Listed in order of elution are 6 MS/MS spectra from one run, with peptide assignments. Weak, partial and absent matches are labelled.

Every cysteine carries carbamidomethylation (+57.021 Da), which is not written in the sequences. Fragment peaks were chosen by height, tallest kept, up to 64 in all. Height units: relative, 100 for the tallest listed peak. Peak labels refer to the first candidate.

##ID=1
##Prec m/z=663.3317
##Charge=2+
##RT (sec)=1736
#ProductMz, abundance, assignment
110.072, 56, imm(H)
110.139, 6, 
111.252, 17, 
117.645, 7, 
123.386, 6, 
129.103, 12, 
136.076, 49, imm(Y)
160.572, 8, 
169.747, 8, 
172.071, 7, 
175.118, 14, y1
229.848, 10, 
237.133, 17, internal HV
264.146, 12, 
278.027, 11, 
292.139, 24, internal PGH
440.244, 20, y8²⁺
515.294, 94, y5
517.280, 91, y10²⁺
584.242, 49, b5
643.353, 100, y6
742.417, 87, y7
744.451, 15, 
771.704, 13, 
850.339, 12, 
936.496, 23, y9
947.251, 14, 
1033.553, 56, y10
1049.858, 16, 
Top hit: [Acetyl]-SYPGHVQPATAR (0.99)

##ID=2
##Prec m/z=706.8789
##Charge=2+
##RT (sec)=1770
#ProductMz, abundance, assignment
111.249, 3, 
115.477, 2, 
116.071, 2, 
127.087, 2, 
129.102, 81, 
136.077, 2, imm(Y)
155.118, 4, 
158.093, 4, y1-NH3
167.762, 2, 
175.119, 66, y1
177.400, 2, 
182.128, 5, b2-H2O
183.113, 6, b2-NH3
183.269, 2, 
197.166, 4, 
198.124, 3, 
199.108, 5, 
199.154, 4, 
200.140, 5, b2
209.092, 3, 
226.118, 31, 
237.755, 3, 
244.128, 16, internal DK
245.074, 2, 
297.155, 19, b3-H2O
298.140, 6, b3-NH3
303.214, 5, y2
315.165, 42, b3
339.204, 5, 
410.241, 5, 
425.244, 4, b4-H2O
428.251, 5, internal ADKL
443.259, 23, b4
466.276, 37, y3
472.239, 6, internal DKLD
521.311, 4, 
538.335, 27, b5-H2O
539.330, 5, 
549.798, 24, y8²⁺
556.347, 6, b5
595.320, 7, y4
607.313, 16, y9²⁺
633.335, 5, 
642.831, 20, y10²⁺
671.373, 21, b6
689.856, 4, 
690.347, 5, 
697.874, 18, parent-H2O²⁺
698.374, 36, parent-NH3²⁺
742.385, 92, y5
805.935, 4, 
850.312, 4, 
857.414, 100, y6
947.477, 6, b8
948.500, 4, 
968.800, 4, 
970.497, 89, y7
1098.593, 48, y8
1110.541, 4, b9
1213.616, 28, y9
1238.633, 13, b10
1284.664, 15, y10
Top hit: KADKLDFEYKR (0.99)

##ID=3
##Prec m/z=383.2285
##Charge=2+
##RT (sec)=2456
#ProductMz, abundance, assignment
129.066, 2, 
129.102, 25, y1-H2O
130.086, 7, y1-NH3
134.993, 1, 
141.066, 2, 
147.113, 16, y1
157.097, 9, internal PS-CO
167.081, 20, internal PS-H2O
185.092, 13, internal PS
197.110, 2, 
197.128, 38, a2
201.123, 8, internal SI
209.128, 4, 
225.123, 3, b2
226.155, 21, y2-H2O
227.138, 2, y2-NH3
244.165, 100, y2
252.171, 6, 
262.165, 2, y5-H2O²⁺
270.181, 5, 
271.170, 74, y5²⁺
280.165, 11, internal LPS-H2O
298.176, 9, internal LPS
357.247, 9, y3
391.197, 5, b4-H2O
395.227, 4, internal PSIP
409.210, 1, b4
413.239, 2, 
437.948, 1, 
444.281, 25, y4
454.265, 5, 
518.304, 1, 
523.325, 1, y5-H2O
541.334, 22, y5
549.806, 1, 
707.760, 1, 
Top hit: [Gln->pyro-Glu]-QLPSIPK (0.99)

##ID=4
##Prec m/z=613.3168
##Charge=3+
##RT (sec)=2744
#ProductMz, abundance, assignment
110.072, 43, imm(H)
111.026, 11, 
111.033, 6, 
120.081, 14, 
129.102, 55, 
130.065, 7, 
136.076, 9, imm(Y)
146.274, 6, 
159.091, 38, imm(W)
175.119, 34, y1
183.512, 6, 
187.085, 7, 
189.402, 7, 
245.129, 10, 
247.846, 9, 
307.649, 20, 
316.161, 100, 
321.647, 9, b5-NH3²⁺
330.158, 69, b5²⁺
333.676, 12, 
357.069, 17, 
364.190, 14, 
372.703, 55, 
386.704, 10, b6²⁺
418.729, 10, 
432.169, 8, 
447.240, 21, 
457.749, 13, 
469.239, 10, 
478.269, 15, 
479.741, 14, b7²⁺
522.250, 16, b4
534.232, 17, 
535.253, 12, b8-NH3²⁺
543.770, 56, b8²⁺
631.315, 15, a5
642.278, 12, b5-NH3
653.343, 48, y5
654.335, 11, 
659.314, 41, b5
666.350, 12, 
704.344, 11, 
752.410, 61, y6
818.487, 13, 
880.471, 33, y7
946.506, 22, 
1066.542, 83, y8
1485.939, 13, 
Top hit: RNHNHIWQVLMYAR (0.99)

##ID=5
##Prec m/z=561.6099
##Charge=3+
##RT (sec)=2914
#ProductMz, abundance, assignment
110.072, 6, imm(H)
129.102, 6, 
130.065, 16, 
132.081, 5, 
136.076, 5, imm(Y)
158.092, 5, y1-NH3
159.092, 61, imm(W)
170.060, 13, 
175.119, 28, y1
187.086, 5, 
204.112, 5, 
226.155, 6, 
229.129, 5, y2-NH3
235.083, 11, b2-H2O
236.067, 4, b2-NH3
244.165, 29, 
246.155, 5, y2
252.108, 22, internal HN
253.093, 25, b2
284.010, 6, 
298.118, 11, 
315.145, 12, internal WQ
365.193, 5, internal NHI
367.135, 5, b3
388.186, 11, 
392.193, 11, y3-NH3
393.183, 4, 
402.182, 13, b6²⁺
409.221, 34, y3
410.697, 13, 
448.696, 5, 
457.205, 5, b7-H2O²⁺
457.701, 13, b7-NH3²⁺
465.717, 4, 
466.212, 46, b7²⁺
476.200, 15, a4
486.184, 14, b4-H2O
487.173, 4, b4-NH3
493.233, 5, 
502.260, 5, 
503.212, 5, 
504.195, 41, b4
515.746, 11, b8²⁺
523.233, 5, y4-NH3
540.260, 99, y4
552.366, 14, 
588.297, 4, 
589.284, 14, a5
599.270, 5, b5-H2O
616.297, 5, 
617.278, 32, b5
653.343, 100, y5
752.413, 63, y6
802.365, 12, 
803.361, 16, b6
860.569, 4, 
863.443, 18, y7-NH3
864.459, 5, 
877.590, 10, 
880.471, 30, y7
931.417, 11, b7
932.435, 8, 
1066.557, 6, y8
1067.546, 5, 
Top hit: N[Deamidated]HNHIWQVLMYAR (0.70) or NHN[Deamidated]HIWQVLMYAR (0.25)

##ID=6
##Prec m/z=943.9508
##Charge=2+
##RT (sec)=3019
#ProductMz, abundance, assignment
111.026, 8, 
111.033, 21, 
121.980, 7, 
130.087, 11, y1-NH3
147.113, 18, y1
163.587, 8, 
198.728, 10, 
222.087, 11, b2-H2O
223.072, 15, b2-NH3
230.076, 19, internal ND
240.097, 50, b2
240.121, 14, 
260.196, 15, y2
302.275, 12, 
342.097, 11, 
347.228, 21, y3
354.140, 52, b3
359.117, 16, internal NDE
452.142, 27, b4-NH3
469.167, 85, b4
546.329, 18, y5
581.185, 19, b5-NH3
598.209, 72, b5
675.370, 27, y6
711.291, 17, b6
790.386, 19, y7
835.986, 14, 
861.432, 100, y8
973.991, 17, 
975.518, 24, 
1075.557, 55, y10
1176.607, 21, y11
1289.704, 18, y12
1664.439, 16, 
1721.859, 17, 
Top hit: [Gln->pyro-Glu]-QQNDELTTLADEAQSLK (0.99)

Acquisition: Species sampled: Homo sapiens. Enzyme used for proteolysis: trypsin. Fragmented by HCD.